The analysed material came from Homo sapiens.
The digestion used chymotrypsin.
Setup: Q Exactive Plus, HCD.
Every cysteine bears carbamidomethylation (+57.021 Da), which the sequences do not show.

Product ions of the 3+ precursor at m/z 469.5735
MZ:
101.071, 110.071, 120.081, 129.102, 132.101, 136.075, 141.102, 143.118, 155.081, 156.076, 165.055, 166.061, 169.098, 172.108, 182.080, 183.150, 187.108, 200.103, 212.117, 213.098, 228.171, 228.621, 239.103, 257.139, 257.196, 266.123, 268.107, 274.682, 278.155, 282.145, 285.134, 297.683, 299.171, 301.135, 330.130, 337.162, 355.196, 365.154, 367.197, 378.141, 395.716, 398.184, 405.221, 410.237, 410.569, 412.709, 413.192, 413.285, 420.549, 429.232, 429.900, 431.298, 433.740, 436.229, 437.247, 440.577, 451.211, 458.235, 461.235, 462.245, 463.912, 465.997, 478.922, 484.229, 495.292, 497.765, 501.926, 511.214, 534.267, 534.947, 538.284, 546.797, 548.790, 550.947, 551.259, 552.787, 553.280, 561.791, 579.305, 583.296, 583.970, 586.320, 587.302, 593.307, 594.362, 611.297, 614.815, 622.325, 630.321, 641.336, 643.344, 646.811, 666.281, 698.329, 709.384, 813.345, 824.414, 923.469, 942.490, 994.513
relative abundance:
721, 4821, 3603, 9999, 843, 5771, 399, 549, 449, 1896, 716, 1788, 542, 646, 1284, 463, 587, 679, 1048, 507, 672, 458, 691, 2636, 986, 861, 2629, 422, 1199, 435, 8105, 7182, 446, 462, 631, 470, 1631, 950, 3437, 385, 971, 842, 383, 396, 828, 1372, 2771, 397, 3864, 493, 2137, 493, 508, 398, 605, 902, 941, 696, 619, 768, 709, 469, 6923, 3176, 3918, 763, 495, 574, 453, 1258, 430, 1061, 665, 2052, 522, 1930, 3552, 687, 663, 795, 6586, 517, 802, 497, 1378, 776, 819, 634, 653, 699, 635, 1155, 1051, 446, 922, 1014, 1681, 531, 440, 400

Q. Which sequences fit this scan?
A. FHQAVDDVKKGY 0.99

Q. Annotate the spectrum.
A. {"101.071": "imm Q", "110.071": "imm H", "120.081": "imm F", "136.075": "imm Y", "172.108": "QA-28 internal", "182.080": "y1", "200.103": "QA internal", "228.171": "VK internal", "239.103": "y2", "257.139": "a2", "257.196": "KK internal", "266.123": "HQ internal", "285.134": "b2", "297.683": "y5(2+)", "299.171": "QAV internal", "330.130": "VDD internal", "337.162": "HQA internal", "355.196": "y6(2+)", "367.197": "y3", "412.709": "y7(2+)", "413.192": "b3", "413.285": "VKKG internal", "420.549": "y11(3+)", "436.229": "HQAV internal", "462.245": "y8(2+)", "484.229": "b4", "495.292": "y4", "497.765": "y9(2+)", "552.787": "y10-18(2+)", "553.280": "y10-17(2+)", "561.791": "y10(2+)", "583.296": "b5", "594.362": "y5", "630.321": "y11(2+)", "698.329": "b6", "709.384": "y6", "813.345": "b7", "824.414": "y7", "923.469": "y8", "994.513": "y9"}